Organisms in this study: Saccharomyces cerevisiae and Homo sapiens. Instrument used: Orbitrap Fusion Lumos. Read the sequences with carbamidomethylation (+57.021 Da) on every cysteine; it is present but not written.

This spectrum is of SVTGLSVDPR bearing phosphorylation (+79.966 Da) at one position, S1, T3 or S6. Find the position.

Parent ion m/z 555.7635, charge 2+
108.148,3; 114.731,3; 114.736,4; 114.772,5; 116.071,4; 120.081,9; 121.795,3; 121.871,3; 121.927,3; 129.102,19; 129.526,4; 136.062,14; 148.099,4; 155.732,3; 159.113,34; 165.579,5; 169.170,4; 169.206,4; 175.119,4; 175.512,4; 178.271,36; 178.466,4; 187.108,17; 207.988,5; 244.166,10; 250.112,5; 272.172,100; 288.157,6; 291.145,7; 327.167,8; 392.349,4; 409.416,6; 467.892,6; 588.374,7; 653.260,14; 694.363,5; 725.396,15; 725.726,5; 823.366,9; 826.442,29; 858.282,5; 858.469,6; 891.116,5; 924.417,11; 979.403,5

Supporting ion data: b(3) at 288.157, y(5) at 653.260 and y(7) at 823.366. Fit: S6, not T3. A modification at S6 accounts for b(2) at 187.108, y(5) at 653.260 and y(8) at 924.417, whereas one at S1 does not. The site is S6, that is, SVTGLS[Phospho]VDPR.

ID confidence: confident
Peak identities: 159.113 a(2); 175.119 y(1); 187.108 b(2); 272.172 y(2); 288.157 b(3); 327.167 b(4)-H2O; 653.260 y(5); 725.396 y(7)-H3PO4; 823.366 y(7); 826.442 y(8)-H3PO4; 924.417 y(8)